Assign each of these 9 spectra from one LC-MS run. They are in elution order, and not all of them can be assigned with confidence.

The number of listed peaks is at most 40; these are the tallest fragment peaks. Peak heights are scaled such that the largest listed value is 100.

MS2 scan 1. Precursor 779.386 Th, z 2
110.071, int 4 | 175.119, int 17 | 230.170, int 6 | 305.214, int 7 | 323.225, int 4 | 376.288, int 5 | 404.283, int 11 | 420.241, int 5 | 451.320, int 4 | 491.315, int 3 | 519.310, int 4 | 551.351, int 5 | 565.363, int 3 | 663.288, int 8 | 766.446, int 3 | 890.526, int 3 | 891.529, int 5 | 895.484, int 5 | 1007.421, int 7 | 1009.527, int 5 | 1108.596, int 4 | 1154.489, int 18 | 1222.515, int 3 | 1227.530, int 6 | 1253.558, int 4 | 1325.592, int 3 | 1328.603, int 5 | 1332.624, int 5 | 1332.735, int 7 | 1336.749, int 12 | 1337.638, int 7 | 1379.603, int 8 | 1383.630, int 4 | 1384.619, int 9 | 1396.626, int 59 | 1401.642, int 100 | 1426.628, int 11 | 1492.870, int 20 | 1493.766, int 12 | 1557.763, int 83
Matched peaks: 175.119 y1, 305.214 tag ion, 376.288 a1, 404.283 b1, 551.351 b2, 663.288 y5, 766.446 b4, 895.484 b5, 1007.421 y8, 1009.527 b6, 1108.596 b7, 1154.489 y9, 1557.763 precursor
Candidate peptides:
#1 [+304.2071]-VFSQENVC[+57.0215]DR	very strong, 99%
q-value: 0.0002
Taxon: Rattus norvegicus
Observed mass: 1556.757 Da
Stretches of unproven order: S3-Q4, C8-D9

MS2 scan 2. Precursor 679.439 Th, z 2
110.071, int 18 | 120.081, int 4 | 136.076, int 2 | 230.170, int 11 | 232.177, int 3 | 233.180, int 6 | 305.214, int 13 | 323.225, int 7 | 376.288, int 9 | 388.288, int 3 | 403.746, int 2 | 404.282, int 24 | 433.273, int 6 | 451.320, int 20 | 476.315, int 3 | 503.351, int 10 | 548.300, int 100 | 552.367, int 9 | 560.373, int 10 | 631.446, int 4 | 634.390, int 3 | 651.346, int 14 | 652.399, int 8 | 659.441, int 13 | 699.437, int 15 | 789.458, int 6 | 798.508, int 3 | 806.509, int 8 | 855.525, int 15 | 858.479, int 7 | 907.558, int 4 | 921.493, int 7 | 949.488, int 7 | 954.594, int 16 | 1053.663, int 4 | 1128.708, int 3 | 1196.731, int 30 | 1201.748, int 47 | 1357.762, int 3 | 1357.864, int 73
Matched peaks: 120.081 F immonium, 305.214 tag ion, 376.288 a1, 404.282 b1, 451.320 y1, 503.351 b2, 552.367 y2, 560.373 b3, 631.446 a4, 659.441 b4, 699.437 y3, 798.508 y4, 806.509 b5, 855.525 y5, 907.558 b6, 954.594 y6, 1357.864 precursor
Candidate peptides:
#1 [+304.2071]-VVGVFTK[+304.2071]	very strong, 99%
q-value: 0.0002
Observed mass: 1356.863 Da
Stretches of unproven order: none

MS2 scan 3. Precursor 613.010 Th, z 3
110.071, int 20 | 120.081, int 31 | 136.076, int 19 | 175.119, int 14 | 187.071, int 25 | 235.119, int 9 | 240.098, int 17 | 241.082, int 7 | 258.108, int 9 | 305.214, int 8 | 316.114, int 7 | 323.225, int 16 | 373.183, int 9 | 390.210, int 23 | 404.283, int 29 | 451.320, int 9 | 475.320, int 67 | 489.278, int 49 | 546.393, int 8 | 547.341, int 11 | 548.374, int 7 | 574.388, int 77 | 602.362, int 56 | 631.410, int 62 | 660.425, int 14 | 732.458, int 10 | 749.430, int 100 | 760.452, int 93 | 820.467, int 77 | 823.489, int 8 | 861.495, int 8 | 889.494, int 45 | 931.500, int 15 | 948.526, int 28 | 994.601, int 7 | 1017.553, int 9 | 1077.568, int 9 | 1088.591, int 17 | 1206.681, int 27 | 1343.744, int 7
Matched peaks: 120.081 F immonium, 175.119 y1, 187.071 int(GE), 240.098 int(EQ-H2O), 258.108 int(EQ), 305.214 tag ion, 316.114 int(GEE), 373.183 y3-NH3, 390.210 y3, 404.283 b1, 475.320 b2, 489.278 y4, 546.393 a3, 574.388 b3, 602.362 y5, 631.410 b4, 732.458 a5, 749.430 y6, 760.452 b5, 820.467 y7, 861.495 a6, 889.494 b6, 931.500 y8-NH3, 948.526 y8, 1017.553 b7, 1077.568 y9, 1088.591 b8
Candidate peptides:
#1 [+304.2071]-VAVGEEQAFLVNTR	very strong, 99%
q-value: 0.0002
Taxon: Rattus norvegicus
Observed mass: 1836.008 Da
Stretches of unproven order: N12-T13

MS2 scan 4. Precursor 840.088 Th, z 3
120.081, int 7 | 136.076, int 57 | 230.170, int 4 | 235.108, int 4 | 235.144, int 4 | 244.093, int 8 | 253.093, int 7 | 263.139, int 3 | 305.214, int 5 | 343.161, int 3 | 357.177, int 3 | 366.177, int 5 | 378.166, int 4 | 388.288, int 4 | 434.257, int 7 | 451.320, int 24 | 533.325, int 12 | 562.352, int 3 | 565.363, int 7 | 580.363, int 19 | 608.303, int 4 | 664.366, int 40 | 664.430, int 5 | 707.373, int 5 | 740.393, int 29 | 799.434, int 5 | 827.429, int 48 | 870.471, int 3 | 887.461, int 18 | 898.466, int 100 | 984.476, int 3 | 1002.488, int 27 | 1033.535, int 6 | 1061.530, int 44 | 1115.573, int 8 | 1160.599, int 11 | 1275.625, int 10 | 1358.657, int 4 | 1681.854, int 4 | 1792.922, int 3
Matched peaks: 120.081 F immonium, 136.076 Y immonium, 235.108 int(YA), 235.144 int(YV-CO), 244.093 int(DQ), 263.139 int(YV), 305.214 tag ion, 343.161 int(VDQ), 357.177 int(DQL), 378.166 int(YVD), 434.257 b1, 451.320 y1, 533.325 b2, 562.352 y2-H2O, 580.363 y2, 664.366 b3, 740.393 y3, 799.434 a4, 827.429 b4, 870.471 a5, 887.461 y4, 898.466 b5, 984.476 y5-H2O, 1002.488 y5, 1033.535 a6, 1061.530 b6, 1115.573 y6, 1160.599 b7, 1275.625 b8, 1358.657 y8
Candidate peptides:
#1 [+304.2071]-EVMYAYVDQLDFC[+57.0215]EK[+304.2071]	very strong, 99%
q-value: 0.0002
Taxon: Rattus norvegicus
Observed mass: 2517.242 Da
Stretches of unproven order: none

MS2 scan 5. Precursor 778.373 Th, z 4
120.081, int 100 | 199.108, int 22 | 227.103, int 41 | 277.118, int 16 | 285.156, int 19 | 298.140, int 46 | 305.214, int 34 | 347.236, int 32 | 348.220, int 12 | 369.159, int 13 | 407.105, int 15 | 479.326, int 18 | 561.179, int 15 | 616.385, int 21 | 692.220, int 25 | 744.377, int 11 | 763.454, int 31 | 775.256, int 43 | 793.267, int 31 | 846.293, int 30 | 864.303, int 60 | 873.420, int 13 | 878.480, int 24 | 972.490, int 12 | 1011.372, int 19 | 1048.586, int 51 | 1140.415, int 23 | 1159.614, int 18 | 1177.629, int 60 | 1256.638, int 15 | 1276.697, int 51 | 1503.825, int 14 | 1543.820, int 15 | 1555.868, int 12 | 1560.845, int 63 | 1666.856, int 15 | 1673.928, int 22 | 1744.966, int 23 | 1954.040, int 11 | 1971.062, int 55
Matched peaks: 120.081 F immonium, 305.214 tag ion, 744.377 y6, 873.420 y7, 972.490 y8, 1256.638 y11, 1666.856 y15
Candidate peptides:
#1 [+304.2071]-MC[+57.0215]DPGMTAFEPEALGNLVEGLDFHR	weak, 60%
Observed mass: 3109.463 Da

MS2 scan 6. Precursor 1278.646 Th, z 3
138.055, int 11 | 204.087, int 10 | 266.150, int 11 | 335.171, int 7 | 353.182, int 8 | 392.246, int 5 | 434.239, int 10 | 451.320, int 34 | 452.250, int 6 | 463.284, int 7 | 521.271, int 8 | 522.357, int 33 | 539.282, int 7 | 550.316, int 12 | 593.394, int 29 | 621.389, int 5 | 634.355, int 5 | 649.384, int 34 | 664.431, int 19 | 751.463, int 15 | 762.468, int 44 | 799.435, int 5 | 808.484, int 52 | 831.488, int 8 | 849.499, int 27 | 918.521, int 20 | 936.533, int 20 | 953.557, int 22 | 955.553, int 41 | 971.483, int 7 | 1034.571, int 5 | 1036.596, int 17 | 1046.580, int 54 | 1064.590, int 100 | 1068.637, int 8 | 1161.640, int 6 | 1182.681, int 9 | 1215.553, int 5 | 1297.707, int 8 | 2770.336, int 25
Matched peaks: 266.150 int(PPA), 353.182 int(PPAS), 392.246 b1, 451.320 y1, 452.250 int(PPASV), 463.284 b2, 522.357 y2, 539.282 int(PPASVS), 550.316 b3, 593.394 y3, 621.389 a4, 649.384 b4, 664.431 y4, 751.463 y5, 762.468 b5, 808.484 y6, 831.488 b6-H2O, 849.499 b6, 918.521 b7-H2O, 936.533 b7, 955.553 y7, 1036.596 a8, 1046.580 b8-H2O, 1064.590 b8, 1068.637 y8, 1161.640 b9, 1182.681 y9, 1297.707 y10, 2770.336 y24
Candidate peptides:
#1 [+304.2071]-SASVLSSQPPASVSLFGDEDEEDNLFGSAAAK[+304.2071]	very strong, 99%
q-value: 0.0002
Observed mass: 3832.916 Da
Stretches of unproven order: P10-E22

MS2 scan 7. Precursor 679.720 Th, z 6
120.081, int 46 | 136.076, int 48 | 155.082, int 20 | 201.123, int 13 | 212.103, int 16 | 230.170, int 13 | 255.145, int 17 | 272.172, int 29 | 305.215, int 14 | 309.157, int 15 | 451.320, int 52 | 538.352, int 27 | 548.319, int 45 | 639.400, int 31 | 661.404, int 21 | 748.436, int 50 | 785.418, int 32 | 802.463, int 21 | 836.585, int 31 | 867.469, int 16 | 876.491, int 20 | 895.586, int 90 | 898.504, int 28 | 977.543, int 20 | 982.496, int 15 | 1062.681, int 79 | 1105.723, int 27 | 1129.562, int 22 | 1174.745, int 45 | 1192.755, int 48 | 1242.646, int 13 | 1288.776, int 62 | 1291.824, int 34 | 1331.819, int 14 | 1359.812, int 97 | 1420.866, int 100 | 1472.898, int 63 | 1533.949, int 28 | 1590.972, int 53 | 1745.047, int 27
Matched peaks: 136.076 Y immonium, 305.215 tag ion, 309.157 int(PPN), 451.320 y1, 538.352 y2, 639.400 y3, 802.463 y4, 836.585 b2, 1062.681 b4, 1129.562 y7-H2O, 1288.776 b6, 1331.819 a7, 1359.812 b7, 1472.898 b8
Candidate peptides:
#1 [+304.2071]-K[+304.2071]VPEPEAIPPNILSYLVTGISVNC[+57.0215]AYTSK[+304.2071]	strong, 90%
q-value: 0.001
Taxon: Rattus norvegicus
Observed mass: 4072.276 Da
Stretches of unproven order: K1-V2, P3-E4, P5-E6, P9-A25

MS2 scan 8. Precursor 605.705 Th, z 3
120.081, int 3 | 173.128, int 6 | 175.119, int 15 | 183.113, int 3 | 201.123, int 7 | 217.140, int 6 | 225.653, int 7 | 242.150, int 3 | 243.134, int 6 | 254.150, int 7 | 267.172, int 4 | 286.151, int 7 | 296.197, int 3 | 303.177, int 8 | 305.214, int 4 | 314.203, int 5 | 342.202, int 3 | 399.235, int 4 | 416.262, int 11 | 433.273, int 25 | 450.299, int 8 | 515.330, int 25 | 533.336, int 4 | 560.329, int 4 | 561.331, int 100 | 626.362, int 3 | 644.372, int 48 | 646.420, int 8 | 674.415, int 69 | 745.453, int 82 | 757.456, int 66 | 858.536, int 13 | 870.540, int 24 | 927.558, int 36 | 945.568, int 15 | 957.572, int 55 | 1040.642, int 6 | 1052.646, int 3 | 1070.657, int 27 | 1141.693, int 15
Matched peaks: 173.128 int(LS-CO), 175.119 y1, 183.113 int(LS-H2O), 201.123 int(LS), 242.150 int(QL), 243.134 int(LE), 286.151 y2-NH3, 303.177 y2, 305.214 tag ion, 342.202 int(LEV), 399.235 y3-NH3, 416.262 y3, 433.273 b1, 515.330 y4, 533.336 a2, 561.331 b2, 626.362 y5-H2O, 644.372 y5, 646.420 a3, 674.415 b3, 745.453 b4, 757.456 y6, 858.536 b5, 870.540 y7, 927.558 b6-H2O, 945.568 b6, 957.572 y8, 1040.642 b7-H2O, 1052.646 y9-H2O, 1070.657 y9, 1141.693 y10
Candidate peptides:
#1 [+304.2071]-QQLALSLLEVLQR	very strong, 99%
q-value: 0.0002
Observed mass: 1814.093 Da
Stretches of unproven order: none

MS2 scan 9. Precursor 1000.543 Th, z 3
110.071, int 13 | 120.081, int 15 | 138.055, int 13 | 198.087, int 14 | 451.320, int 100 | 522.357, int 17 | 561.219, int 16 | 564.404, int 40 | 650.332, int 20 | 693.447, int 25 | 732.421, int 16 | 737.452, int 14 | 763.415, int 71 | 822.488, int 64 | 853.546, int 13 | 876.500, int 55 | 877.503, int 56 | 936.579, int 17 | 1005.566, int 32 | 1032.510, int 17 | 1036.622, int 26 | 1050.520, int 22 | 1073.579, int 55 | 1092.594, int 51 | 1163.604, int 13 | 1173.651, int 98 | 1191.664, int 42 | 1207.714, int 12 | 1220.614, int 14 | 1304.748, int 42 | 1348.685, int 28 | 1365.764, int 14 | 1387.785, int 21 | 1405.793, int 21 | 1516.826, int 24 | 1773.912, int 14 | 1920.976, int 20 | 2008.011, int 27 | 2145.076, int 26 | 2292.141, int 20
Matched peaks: 737.452 b4, 1220.614 y10
Candidate peptides:
#1 [+304.2071]-YGVISTGTLIEDLLNWNNLYIAGR	weak, 60%
#2 [+304.2071]-RVGDTVLGMATQC[+57.0215]VQMK[+304.2071]NVQR	very weak, 5%
The fragments do not clearly separate these candidates.
Observed mass: 2998.607 Da

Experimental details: The sample was taken from Rattus norvegicus. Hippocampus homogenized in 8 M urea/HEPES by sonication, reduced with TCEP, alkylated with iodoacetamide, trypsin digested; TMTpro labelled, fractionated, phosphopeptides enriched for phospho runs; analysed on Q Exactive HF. Conditions of this sample: material: hippocampus; time: young adult (8 weeks old at start); tmt mix: ethanol gavage and water gavage rats; fraction: 22. The proteins underwent trypsin digestion. Instrument of acquisition: Q Exactive HF.